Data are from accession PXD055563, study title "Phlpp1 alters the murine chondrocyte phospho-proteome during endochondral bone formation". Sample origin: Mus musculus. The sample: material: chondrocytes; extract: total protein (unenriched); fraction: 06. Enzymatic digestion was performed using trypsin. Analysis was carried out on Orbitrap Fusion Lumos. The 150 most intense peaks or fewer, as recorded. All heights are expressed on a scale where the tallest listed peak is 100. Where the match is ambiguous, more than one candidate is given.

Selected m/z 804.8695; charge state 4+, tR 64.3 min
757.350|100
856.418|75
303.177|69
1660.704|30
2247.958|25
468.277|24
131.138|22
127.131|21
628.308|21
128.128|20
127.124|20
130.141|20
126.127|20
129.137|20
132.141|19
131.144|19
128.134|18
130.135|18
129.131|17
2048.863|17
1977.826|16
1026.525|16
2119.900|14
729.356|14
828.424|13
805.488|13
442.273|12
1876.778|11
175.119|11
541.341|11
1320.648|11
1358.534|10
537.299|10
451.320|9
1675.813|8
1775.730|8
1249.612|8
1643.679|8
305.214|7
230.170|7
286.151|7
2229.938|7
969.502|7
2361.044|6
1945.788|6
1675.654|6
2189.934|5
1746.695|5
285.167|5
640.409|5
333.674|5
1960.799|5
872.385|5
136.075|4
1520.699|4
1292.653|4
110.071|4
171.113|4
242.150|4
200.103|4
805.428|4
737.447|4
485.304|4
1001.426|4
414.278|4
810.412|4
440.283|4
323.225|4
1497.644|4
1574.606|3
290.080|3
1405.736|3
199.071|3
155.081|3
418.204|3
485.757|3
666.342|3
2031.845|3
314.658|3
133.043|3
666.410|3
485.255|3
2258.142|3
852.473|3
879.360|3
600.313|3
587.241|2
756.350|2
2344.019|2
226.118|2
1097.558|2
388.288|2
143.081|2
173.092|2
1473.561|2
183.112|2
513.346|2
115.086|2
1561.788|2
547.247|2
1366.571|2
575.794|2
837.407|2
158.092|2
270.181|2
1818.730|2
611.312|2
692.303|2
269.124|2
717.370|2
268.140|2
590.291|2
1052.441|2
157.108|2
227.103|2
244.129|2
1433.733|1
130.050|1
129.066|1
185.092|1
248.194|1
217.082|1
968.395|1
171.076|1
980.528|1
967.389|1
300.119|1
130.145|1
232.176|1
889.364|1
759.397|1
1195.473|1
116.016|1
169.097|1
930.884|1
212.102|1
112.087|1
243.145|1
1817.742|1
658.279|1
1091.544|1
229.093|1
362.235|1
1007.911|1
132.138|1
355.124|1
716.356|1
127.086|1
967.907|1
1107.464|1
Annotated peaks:
y1 +R	175.119
y2 +Q	303.177
y3 +D	418.204
y4 +E	547.247
y11^2	692.303
y12 +N	1497.644
y13 +Y	1660.704
y14 +D	1775.730
y15 +T	1876.778
y16 +T	1977.826
y17 +A	2048.863
y18 +A	2119.900
y20 +GA	2247.958
y21 +L	2361.044
b1 +(tmtpro)-Y	468.277
b2 +C(cam)	628.308
b3 +E	757.350
b4 +V	856.418
b5 +L	969.502
b6 +G	1026.525
b7 +A	1097.558
y1-H2O	157.108
y1-NH3	158.092
y2-H2O	285.167
y2-NH3	286.151
y5-H2O	658.279
y7-NH3	872.385
y8-NH3	1001.426
y11-NH3	1366.571
y13-NH3	1643.679
y14-H2O^2	879.360
y16-NH3	1960.799
y17-NH3	2031.845
y20-H2O	2229.938
y21-NH3	2344.019
a1	440.283
a2	600.313
a3	729.356
a4	828.424
internal-AA-CO	115.086
internal-GA	129.066
internal-AA	143.081
internal-AT-H2O	155.081
internal-LG	171.113
internal-AT	173.092
internal-TD-H2O	199.071
internal-GAA	200.103
internal-TD	217.082
internal-AAT-H2O	226.118
internal-NN	229.093
internal-LGA	242.150
internal-AAT	244.129
internal-VLG	270.181
internal-C(cam)E	290.080
Imm-H	110.071
Imm-R-NH3	112.087
Imm-C(cam)	133.043
Imm-Y	136.075
whole tag	305.214
reporter ion	126.127
reporter ion	127.124
reporter ion	127.131
reporter ion	128.128
reporter ion	128.134
reporter ion	129.131
reporter ion	129.137
reporter ion	130.135
reporter ion	130.141
reporter ion	130.145
reporter ion	131.138
reporter ion	131.144
reporter ion	132.138
reporter ion	132.141
Top candidate: (tmtpro)-YC(cam)EVLGAAATTDYNNNHEGREEDQR 0.99
PTMs: a TMTpro tag on the N-terminus and carbamidomethylation on C2
Elemental formula: C126[13C]7H203N39[15N]2O50S
Precursor mass error: -0.3 ppm
Share of listed intensity explained: 77%
Bonds covered: 18 of 24
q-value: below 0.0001
Protein: Large proline-rich protein BAG6 (Bag6, Q9Z1R2)
Residues: 298-322